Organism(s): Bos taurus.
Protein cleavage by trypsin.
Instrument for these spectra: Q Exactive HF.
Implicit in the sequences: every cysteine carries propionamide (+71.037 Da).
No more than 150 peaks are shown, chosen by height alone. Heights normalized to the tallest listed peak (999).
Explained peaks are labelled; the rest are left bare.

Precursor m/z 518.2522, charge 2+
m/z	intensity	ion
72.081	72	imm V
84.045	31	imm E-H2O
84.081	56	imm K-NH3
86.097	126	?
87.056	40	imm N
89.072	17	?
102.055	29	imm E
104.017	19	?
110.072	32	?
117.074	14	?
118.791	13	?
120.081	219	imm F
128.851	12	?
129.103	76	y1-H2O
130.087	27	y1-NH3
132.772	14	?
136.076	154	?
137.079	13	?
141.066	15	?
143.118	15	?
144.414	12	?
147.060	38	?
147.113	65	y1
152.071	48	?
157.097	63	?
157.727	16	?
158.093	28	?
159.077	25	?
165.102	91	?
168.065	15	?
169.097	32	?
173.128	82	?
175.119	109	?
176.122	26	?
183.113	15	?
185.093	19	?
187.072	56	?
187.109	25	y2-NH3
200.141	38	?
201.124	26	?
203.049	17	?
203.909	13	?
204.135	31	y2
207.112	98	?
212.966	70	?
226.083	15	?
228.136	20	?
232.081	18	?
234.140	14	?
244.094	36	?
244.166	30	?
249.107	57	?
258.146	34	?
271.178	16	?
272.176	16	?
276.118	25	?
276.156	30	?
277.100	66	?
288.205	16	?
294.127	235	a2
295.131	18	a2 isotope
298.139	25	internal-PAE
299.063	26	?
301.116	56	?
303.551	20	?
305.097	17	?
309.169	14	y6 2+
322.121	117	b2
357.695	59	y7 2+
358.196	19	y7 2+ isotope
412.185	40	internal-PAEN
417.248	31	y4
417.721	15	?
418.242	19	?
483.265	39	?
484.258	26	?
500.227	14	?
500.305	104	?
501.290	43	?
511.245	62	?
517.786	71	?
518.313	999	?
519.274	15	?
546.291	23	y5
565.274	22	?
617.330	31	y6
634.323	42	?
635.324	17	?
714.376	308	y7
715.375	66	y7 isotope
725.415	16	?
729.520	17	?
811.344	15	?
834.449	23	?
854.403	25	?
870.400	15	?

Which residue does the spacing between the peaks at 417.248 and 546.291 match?
The match is glutamate (E): gap 129.043, residue mass 129.043.

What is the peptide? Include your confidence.
FCPAENVGK
Reliability: high, 99%
Next best: none close

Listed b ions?
b2.

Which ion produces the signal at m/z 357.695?
m/z 357.695 is identified as y7 2+, representing the last 7 residues (PAENVGK), charge 2+.

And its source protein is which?
Mitochondrial-processing peptidase subunit alpha (PMPCA, Q0P5M8), residues 224 to 232.

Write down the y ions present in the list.
y1, y2, y4, y5, y6 and y7.